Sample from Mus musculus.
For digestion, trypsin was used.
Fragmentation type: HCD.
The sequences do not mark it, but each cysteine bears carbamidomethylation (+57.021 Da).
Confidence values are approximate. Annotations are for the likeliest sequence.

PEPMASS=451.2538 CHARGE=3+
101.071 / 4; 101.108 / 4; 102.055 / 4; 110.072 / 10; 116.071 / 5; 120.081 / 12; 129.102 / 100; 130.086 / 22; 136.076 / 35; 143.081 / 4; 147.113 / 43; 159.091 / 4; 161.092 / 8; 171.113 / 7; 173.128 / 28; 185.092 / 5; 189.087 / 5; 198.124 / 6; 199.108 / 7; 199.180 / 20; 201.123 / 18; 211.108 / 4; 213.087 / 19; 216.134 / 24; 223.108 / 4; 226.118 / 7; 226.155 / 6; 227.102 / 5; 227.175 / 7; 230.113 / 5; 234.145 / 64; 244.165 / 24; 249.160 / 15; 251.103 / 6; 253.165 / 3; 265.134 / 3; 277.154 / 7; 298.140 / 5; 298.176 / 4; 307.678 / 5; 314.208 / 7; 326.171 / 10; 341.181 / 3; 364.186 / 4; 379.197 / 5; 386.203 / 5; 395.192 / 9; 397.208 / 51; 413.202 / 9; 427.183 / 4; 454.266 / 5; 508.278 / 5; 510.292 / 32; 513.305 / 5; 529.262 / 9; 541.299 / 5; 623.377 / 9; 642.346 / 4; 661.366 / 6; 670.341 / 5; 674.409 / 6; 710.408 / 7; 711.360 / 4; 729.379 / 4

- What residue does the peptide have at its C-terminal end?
  K (lysine).

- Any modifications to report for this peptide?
  No modification to report.

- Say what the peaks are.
  m/z 147.113: y1 +K
m/z 234.145: y2 +S
m/z 397.208: y3 +Y
m/z 199.108: y3^2+
m/z 510.292: y4 +I
m/z 623.377: y5 +I
m/z 710.408: y6 +S
m/z 189.087: b2 +TS
m/z 529.262: b5 +KPD
m/z 265.134: b5^2+
m/z 642.346: b6 +L
m/z 729.379: b7 +S
m/z 129.102: y1-18
m/z 130.086: y1-17
m/z 216.134: y2-18
m/z 379.197: y3-18
m/z 711.360: b7-18
m/z 161.092: a2
m/z 173.128: LS-28 internal
m/z 185.092: PD-28 internal
m/z 199.180: II-28 internal
m/z 201.123: LS internal
m/z 213.087: PD internal
m/z 223.108: YS-28 internal
m/z 226.155: KP internal
m/z 227.175: II internal
m/z 249.160: IY-28 internal
m/z 251.103: YS internal
m/z 277.154: IY internal
m/z 314.208: LSI internal
m/z 326.171: PDL internal
m/z 341.181: KPD internal
m/z 364.186: IYS internal
m/z 413.202: PDLS internal
m/z 454.266: KPDL internal
m/z 101.108: immonium K
m/z 136.076: immonium Y

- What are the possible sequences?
  TSKPDLSIIYSK
Confidence in the match: near certain

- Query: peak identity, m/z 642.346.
  Peak at m/z 642.346, assigned b6: the first 6 residues (TSKPDL), charge 1+.

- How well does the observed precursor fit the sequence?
  The theoretical m/z is 451.2538, which gives an error of +0.1 ppm.

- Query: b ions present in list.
  b2, b5, b6 and b7.